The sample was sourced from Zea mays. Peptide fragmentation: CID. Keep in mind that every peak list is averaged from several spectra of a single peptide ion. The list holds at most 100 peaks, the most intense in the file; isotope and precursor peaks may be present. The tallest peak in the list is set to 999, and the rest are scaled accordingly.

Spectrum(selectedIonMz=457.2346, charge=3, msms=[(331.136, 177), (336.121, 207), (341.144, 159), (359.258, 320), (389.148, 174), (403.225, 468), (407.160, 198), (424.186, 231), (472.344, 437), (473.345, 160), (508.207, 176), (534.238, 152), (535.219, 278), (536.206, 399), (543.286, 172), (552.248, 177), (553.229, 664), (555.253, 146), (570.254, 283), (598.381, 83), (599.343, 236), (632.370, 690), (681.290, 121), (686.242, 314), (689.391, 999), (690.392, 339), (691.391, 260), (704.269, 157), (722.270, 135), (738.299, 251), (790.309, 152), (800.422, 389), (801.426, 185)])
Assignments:
m/z 331.14: internal GC[+57.0215]L
m/z 336.12: b3-NH3+
m/z 341.14: b6++
m/z 359.26: y3+
m/z 407.16: b4-NH3+
m/z 424.19: b4+
m/z 472.34: y4+
m/z 473.35: y4+ iso1
m/z 535.22: b5-H2O+
m/z 536.21: b5-NH3+
m/z 553.23: b5+
m/z 632.37: y5+
m/z 681.29: b6+
m/z 689.39: y6+
m/z 690.39: y6+ iso1
m/z 691.39: y6+ iso2
m/z 738.30: b7+
m/z 800.42: y7-NH3+
m/z 801.43: y7-NH3+ iso1
Candidates, best first:
#1 QHSAEQGC[+57.0215]LLVK (prob. 99%)
Mods: carbamidomethylation on C8; Chemical formula: C57H96N18O19S; Monoisotopic mass: 1368.6820 Da; Share of listed intensity explained: 70%